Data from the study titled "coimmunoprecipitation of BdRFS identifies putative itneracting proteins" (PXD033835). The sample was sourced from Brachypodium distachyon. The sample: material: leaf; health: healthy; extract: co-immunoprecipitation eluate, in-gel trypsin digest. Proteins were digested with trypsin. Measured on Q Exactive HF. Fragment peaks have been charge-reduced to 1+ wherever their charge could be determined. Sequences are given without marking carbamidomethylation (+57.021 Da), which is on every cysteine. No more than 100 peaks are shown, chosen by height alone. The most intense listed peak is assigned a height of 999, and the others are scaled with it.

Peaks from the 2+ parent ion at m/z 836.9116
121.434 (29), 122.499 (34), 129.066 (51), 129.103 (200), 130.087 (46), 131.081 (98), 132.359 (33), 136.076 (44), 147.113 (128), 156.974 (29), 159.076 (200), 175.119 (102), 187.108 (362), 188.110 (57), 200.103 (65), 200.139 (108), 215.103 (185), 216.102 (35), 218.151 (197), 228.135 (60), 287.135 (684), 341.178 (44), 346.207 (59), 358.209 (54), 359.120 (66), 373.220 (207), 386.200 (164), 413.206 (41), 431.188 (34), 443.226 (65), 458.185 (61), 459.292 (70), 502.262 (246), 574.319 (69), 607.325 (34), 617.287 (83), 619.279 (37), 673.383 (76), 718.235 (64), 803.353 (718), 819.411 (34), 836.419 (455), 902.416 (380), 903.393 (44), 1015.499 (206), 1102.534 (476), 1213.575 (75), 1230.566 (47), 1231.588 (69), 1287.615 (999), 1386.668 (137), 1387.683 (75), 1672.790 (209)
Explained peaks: 175.119 = y1 +R, 373.220 = y3 +PT, 502.262 = y4 +E, 617.287 = y5 +D, 803.353 = y7 +GE, 902.416 = y8 +V, 1015.499 = y9 +L, 1102.534 = y10 +S, 1287.615 = y12 +GQ, 1386.668 = y13 +V, 159.076 = b2 +SA, 287.135 = b3 +Q, 386.200 = b4 +V, 443.226 = b5 +G, 1213.575 = y11-NH3, 131.081 = a2, 358.209 = a4, 200.103 = int(AQ), 200.139 = int(QV-CO), 228.135 = int(QV), 1387.683 = y13 13C
Suggested sequence: SAQVGQSLVGEDEPTR
Posterior probability: 0.99
Theoretical neutral mass: 1671.8064 Da | Mass error: +1.3 ppm | Cleavages seen: 12 of 15 | Organism: Brachypodium distachyon | Neutral mass: 1671.809 Da | Residues whose order the peaks leave open: S1-A2, G10-E11, P14-T15